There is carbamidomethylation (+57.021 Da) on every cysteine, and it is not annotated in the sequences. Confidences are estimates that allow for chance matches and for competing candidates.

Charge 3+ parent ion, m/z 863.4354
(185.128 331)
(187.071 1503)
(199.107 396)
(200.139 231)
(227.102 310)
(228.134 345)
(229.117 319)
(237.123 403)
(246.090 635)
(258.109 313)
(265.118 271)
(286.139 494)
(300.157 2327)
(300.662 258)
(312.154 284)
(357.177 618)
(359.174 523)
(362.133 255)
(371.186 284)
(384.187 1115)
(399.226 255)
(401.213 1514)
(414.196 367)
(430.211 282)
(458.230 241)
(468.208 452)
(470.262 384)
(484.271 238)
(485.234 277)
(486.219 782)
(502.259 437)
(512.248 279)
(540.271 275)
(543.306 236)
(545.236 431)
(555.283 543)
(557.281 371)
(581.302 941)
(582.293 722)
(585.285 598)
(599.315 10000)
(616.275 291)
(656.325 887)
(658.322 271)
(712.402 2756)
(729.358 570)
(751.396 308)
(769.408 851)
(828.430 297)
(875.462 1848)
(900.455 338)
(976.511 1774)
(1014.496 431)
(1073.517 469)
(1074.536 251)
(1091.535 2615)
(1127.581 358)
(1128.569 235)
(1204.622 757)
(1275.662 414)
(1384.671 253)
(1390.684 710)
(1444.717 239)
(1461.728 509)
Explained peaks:
401.213	y(3) +PER
502.259	y(4) +T
599.315	y(5) +P
712.402	y(6) +I
875.462	y(7) +Y
976.511	y(8) +T
1091.535	y(9) +D
1204.622	y(10) +L
1275.662	y(11) +A
1390.684	y(12) +D
1461.728	y(13) +A
187.071	b(2) +GE
300.157	b(3) +L
357.177	b(4) +G
486.219	b(5) +E
585.285	b(6) +V
656.325	b(7) +A
769.408	b(8) +I
900.455	b(9) +M
1014.496	b(10) +N
1127.581	b(11) +L
1384.671	b(14) +ADA
384.187	y(3)-NH3
485.234	y(4)-NH3
581.302	y(5)-H2O
582.293	y(5)-NH3
1073.517	y(9)-H2O
468.208	b(5)-H2O
751.396	b(8)-H2O
185.128	int(AI)
199.107	int(PT)
200.139	int(NL-CO)
227.102	int(PE)
228.134	int(NL)
229.117	int(EV)
237.123	int(TY-CO)
246.090	int(MN)
258.109	int(ADA)
265.118	int(TY)
286.139	int(GEV)
359.174	int(IMN)
399.226	int(LGEV)
414.196	int(NLAD)
430.211	int(AIMN)
Best hit: GELGEVAIMNLADALDTYIPTPER
Match confidence: confident, 99%
Modifications: none | Elemental formula: C113H182N28O39S | Calculated mass: 2587.2840 Da | Error: +0.2 ppm | Share of listed intensity explained: 87% | Cleavages seen: 20 of 23 | Protein: Elongation factor Tu (tuf1, Q1LI13) | Location: 184-207 | Taxon: Cupriavidus metallidurans | Neutral mass: 2587.284 Da | Order not shown by the fragments: G1-E2, P22-R24

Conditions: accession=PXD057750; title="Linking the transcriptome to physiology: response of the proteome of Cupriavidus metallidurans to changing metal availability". The sample derives from Cupriavidus metallidurans CH34. Sample conditions: medium: Tris-buffered mineral salt medium with sodium gluconate. The digest was prepared with trypsin. Note that the data were acquired on Orbitrap Exploris 480 with HCD fragmentation.